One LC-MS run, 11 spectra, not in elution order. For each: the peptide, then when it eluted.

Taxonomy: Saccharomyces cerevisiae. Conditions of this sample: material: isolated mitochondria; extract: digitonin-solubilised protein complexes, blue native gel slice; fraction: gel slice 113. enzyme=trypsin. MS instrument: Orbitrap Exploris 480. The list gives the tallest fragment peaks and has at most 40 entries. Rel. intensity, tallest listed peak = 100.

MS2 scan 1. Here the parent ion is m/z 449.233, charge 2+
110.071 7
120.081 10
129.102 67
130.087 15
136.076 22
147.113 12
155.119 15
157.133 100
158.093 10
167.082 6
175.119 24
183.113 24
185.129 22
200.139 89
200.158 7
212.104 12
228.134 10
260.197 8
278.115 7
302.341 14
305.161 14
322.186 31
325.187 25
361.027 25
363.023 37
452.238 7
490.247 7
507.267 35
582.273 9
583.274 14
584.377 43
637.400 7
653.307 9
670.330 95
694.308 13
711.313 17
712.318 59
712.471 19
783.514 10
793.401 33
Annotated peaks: immonium F at 120.08, immonium Y at 136.08, y1-NH3 at 158.09, y1 at 175.12, a2 at 200.14, b2 at 228.13, y2-NH3 at 305.16, y2 at 322.19, y4 at 507.27, y5-NH3 at 653.31, y5 at 670.33
Shortlist:
1) NLYNAFR - very high
RT: 64.8 min

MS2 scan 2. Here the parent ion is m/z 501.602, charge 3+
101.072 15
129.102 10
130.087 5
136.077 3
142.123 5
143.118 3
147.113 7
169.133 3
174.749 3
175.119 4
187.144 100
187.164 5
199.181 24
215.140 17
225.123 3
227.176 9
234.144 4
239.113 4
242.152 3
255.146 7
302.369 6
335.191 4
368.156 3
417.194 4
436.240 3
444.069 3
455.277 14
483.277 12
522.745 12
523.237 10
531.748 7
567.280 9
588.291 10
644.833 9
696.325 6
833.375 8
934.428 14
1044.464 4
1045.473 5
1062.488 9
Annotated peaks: immonium Q at 101.07, y1-H2O at 129.10, y1-NH3 at 130.09, y1 at 147.11, a2 at 187.14, int(IL-CO) at 199.18, b2 at 215.14, int(IL) at 227.18, y2 at 234.14, int(TH) at 239.11, int(IQ) at 242.15, y3 at 335.19, int(THE) at 368.16, y7^2 at 417.19, y4 at 436.24, y9-H2O^2 at 522.75, y9-NH3^2 at 523.24, y9^2 at 531.75, y5 at 567.28, y10^2 at 588.29, y11^2 at 644.83, y6 at 696.33, y7 at 833.38, y8 at 934.43, y9-H2O at 1044.46, y9-NH3 at 1045.47, y9 at 1062.49
Shortlist:
1) TILIQTHEMTTSK - very high
RT: 54.9 min

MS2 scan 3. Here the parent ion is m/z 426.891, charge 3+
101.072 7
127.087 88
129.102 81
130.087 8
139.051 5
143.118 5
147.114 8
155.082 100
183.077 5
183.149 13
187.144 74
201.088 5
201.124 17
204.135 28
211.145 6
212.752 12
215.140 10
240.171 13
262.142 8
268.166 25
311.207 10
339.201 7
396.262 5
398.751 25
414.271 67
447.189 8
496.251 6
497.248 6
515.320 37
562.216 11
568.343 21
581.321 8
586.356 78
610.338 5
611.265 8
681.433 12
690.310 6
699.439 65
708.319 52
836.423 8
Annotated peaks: y1-H2O at 129.10, y1-NH3 at 130.09, y1 at 147.11, a2 at 187.14, b2 at 215.14, y2 at 262.14, y5 at 611.27, y6-H2O at 690.31, y6 at 708.32, y7 at 836.42
Shortlist:
1) TLDIKPGYEDK - very high
Likely also present: GPLATPIGK, 2+, precursor 427.26. Ions: b2 at 155.08, y2 at 204.14, b3 at 268.17, y4 at 414.27, y5 at 515.32, y6 at 586.36, y7 at 699.44
RT: 49.6 min

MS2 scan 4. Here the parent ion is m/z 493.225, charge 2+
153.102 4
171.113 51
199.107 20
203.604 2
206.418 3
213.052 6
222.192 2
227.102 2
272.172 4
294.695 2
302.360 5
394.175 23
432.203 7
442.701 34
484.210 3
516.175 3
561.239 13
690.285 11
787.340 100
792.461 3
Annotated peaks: a2 at 171.11, b2 at 199.11, int(PE) at 227.10, y2 at 272.17, y6^2 at 394.18, y3 at 432.20, y7^2 at 442.70, int(PEEC[Carbamidomethyl]) at 516.18, y4 at 561.24, y5 at 690.29, y6 at 787.34
Shortlist:
1) TPPEEC[Carbamidomethyl]PR - very high
RT: 24.5 min

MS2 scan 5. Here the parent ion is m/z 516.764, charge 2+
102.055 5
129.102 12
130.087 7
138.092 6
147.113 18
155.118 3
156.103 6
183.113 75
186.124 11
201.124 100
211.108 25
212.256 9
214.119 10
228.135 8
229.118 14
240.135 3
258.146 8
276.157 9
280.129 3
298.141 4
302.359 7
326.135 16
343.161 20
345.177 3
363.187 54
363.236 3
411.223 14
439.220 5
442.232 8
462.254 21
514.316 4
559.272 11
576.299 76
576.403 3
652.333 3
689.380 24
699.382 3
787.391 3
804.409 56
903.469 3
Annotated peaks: a1 at 102.06, y1-H2O at 129.10, y1-NH3 at 130.09, y1 at 147.11, int(NV-CO) at 186.12, a2 at 201.12, b2-H2O at 211.11, int(NV) at 214.12, int(IN) at 228.14, b2 at 229.12, y2-H2O at 258.15, y2 at 276.16, b3-H2O at 326.14, int(DIN) at 343.16, y3-H2O at 345.18, y3 at 363.19, b4-H2O at 439.22, int(VDIN) at 442.23, y4 at 462.25, y5-NH3 at 559.27, y5 at 576.30, b6-H2O at 652.33, y6 at 689.38, y7-NH3 at 787.39, y7 at 804.41, y8 at 903.47
Shortlist:
1) EVDINVSEK - very high
RT: 47.2 min

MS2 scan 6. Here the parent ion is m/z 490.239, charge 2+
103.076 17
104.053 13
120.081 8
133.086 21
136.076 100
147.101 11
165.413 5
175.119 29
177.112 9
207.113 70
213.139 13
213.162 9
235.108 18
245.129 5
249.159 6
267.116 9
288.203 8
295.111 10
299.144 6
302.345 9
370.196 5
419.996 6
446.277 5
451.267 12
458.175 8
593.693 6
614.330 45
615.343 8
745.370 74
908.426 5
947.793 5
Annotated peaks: immonium M at 104.05, immonium Y at 136.08, y1 at 175.12, a2 at 207.11, b2 at 235.11, int(YM-CO) at 267.12, y2 at 288.20, int(YM) at 295.11, y3 at 451.27, int(YMY) at 458.18, y4 at 614.33, y5 at 745.37, y6 at 908.43
Shortlist:
1) AYMYYLR - very high
RT: 70.6 min

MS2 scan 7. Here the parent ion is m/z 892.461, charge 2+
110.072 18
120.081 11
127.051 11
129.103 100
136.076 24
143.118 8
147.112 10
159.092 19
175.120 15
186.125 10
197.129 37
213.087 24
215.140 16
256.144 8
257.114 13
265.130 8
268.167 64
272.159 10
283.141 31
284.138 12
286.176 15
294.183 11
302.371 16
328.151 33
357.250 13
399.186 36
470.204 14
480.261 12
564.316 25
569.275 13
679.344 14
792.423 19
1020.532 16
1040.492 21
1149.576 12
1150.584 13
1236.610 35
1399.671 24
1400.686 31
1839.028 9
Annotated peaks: immonium F at 120.08, immonium Y at 136.08, y1 at 175.12, b2-H2O at 197.13, b2 at 215.14, b3-H2O at 268.17, int(TAV) at 272.16, b3 at 286.18, y4 at 564.32, y5 at 679.34, y6 at 792.42, y8 at 1020.53, y9 at 1149.58, y9 13C at 1150.58, y10 at 1236.61, y11 at 1399.67, y11 13C at 1400.69
Shortlist:
1) LTAVYSEEVLDFIER - very high
RT: 106.1 min

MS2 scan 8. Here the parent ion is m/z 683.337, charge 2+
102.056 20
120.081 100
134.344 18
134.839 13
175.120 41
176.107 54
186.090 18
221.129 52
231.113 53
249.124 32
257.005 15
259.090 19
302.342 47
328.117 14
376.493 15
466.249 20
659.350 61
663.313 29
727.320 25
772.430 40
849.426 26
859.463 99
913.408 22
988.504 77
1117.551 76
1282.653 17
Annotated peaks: immonium E at 102.06, immonium F at 120.08, y1 at 175.12, a2 at 221.13, b2-H2O at 231.11, b2 at 249.12, y5 at 659.35, y6 at 772.43, y7 at 859.46, y8 at 988.50, y9 at 1117.55
Shortlist:
1) FTEESINEQIR - very high
RT: 61.3 min

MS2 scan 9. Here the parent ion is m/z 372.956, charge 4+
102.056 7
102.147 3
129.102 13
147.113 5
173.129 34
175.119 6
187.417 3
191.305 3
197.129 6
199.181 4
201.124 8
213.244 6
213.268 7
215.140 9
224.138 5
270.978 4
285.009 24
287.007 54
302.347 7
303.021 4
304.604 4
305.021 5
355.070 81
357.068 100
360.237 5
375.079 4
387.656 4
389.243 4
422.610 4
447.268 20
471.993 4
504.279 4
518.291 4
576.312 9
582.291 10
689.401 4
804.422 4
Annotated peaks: immonium E at 102.06, a2 at 173.13, y1 at 175.12, b2 at 201.12, y4^2 at 224.14, y3 at 360.24, y4 at 447.27, y5 at 576.31, y6 at 689.40, y7 at 804.42
Shortlist:
1) SLEINKDIESGKR - very high
RT: 46.1 min

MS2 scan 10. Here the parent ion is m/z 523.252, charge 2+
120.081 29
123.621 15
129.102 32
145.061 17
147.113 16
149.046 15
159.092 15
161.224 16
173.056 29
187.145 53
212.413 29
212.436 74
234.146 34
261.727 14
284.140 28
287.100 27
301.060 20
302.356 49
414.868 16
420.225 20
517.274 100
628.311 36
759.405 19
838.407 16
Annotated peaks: y1-H2O at 129.10, a2 at 145.06, y1 at 147.11, immonium W at 159.09, b2 at 173.06, y2 at 234.15, int(PW) at 284.14, b3 at 287.10, y3 at 420.23, y4 at 517.27, y5-H2O at 628.31, y6 at 759.41
Shortlist:
1) DGNLEPWSK - very high
RT: 62.4 min

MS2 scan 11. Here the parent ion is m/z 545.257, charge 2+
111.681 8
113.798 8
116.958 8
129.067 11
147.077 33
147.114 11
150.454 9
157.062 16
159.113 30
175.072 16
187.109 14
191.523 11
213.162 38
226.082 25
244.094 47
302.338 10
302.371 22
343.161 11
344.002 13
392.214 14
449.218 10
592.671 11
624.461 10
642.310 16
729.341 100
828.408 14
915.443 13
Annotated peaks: a2 at 147.08, y1 at 147.11, b2-H2O at 157.06, int(SV-CO) at 159.11, b2 at 175.07, int(SV) at 187.11, b3-H2O at 244.09, b4-H2O at 343.16, y4 at 392.21, y9-H2O^2 at 449.22, y6 at 642.31, y7 at 729.34, y8 at 828.41, y9 at 915.44
Shortlist:
1) SSSVSSYSSAK - very high
RT: 26.2 min